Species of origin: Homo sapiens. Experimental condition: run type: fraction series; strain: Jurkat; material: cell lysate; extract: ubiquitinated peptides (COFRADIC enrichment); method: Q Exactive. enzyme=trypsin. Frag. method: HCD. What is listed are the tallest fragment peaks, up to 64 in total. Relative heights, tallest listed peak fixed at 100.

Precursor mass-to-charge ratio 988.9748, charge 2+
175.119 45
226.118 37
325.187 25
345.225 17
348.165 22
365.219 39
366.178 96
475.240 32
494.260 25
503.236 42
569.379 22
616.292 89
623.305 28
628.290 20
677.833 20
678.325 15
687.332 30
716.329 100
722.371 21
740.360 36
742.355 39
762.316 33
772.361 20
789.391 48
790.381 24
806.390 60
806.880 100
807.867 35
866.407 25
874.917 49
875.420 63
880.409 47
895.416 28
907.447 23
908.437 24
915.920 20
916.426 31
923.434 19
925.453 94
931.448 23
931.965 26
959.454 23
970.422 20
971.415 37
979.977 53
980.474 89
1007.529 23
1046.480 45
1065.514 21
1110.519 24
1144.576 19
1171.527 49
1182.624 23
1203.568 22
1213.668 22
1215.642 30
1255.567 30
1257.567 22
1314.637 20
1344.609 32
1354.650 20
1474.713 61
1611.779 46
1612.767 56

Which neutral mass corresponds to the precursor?
(m/z − 1.00728) × 2 = 1975.935 Da.

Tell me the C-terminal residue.
That is lysine (K).

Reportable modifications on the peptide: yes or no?
The answer is yes: deamidation on N7.

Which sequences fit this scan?
DLHHGSN[+0.9840]AHTALVEEFAK (prob. 99%)

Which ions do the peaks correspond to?
365.219: y3 +FAK
494.260: y4 +E
623.305: y5 +E
722.371: y6 +V
1007.529: y9 +TAL
1215.642: y11 +AH
1474.713: y14 +GSN[+0.9840]
1611.779: y15 +H
806.390: y15^2
874.917: y16^2 +H
931.448: y17^2 +L
366.178: b3 +DLH
503.236: b4 +H
762.316: b7 +GSN[+0.9840]
970.422: b9 +AH
1255.567: b12 +TAL
628.290: b12^2
1354.650: b13 +V
677.833: b13^2
742.355: b14^2 +E
1612.767: b15 +E
806.880: b15^2
880.409: b16^2 +F
915.920: b17^2 +A
866.407: y16-NH3^2
348.165: b3-H2O
475.240: a4
979.977: precursor-H2O^2
980.474: precursor-NH3^2
875.420: y16^2 M+1
916.426: b17^2 M+1

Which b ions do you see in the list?
b3, b4, b7, b9, b12, b13, b14, b15, b16 and b17.